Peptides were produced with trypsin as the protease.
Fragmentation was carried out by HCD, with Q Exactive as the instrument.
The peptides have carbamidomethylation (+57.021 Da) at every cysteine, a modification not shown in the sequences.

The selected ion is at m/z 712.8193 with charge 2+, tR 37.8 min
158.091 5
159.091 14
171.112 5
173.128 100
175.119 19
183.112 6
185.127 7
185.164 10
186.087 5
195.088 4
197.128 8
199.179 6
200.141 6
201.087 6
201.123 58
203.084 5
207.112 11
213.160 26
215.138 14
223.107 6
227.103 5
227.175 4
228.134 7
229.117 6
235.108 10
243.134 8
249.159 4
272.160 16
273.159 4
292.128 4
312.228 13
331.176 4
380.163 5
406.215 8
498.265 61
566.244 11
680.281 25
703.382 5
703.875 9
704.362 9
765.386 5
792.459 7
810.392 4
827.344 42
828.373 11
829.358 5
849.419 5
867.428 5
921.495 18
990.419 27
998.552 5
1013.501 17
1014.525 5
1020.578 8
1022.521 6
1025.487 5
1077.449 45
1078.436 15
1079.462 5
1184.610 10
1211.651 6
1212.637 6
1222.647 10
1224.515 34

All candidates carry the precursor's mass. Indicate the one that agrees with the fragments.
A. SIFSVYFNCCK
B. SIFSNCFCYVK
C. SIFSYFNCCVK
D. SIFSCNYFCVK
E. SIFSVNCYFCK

C. Matching b and y ions: 4 for A, 4 for B, 8 for C, 5 for D and 4 for E.

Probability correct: 99%
Fragment annotation: [(173.128, "a2"), (201.123, "b2"), (1077.449, "y8"), (827.344, "y6"), (1224.515, "y9"), (990.419, "y7"), (680.281, "y5"), (566.244, "y4"), (207.112, "int. FS-CO"), (235.108, "int. FS"), (406.215, "y3"), (183.112, "b2-H2O")]